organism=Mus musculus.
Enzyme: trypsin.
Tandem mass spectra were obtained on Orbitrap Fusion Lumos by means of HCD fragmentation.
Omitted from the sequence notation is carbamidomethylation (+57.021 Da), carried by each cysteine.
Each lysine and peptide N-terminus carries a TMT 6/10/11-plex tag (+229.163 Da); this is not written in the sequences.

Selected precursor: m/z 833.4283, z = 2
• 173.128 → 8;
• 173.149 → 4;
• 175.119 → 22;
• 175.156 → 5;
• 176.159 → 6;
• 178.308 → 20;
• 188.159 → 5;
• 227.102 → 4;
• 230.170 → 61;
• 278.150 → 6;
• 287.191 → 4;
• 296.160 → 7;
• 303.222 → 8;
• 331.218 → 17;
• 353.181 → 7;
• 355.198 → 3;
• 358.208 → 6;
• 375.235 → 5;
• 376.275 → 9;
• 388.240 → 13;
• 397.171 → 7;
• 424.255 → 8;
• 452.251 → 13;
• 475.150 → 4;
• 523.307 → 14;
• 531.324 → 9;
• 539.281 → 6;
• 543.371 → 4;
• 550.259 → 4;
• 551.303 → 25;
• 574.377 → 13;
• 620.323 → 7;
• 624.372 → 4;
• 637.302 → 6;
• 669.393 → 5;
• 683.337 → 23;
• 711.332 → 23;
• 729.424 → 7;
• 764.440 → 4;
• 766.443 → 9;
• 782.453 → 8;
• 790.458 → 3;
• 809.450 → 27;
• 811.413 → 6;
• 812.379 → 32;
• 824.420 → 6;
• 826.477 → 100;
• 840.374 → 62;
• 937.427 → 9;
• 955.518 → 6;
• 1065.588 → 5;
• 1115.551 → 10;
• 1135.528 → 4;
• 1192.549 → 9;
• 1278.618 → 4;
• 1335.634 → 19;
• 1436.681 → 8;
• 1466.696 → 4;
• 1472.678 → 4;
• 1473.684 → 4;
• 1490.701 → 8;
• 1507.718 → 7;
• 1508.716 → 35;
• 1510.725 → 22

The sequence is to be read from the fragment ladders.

Given a precursor m/z of 833.4283 and a charge of 2+, the neutral mass equals 1664.842 Da.

y series from the C-terminal end, starting value H2O + H+ (19.018):
y1 175.119: +156.101 = R
y3 375.235: +200.116 = tentatively L/I + S, or T + V, order unknown
y ion 531.324: +156.089 = tentatively R, or G + V, order unknown
y ion 729.424: +198.100 = tentatively P + T, order unknown
y ion 826.477: +97.053 = P
y ion 955.518: +129.041 = E
y ion 1115.551: +160.033 = C(+57.02)
y ion 1278.618: +163.067 = Y
y ion 1335.634: +57.016 = G
Whole peptide (MH+) minus the last y ion: 330.22 = T with the terminal +229.16

b series, N-terminal end first, starting from the mass of a proton (1.007):
b1 331.218: +330.211 = T with the terminal +229.16
b2 388.240: +57.022 = G
b3 551.303: +163.063 = Y
b4 711.332: +160.029 = C(+57.02)
b5 840.374: +129.042 = E
b6 937.427: +97.053 = P
b8 1135.528: +198.101 = tentatively P + T, order unknown
b9 1192.549: +57.021 = G

From b 1192.549, y 375.235 and the neutral mass: 99.07 = V

That gives TGYCEP[198.101 Da]GV[200.116 Da]R; these steps do not settle the rest.

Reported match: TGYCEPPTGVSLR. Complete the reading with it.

- PT: calculated 198.100, observed 198.101
- SL: calculated 200.116, observed 200.116
Calculated mass 1664.839 Da; observed 1664.842 Da.

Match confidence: 99%
Peak labels: 175.119 is y1, 227.102 is int. EP, 230.170 is tag ion, 278.150 is int. PPT-H2O, 296.160 is int. PPT, 303.222 is a1, 331.218 is b1, 353.181 is int. PPTG, 355.198 is int. PTGV, 358.208 is y3-NH3, 375.235 is y3, 388.240 is b2, 452.251 is int. PPTGV, 523.307 is a3, 531.324 is y5, 539.281 is int. PPTGVS, 551.303 is b3, 683.337 is a4, 711.332 is b4, 729.424 is y7, 809.450 is y8-NH3, 812.379 is a5, 824.420 is precursor-H2O²⁺, 826.477 is y8, 840.374 is b5, 937.427 is b6, 955.518 is y9, 1115.551 is y10, 1135.528 is b8, 1192.549 is b9, 1278.618 is y11, 1335.634 is y12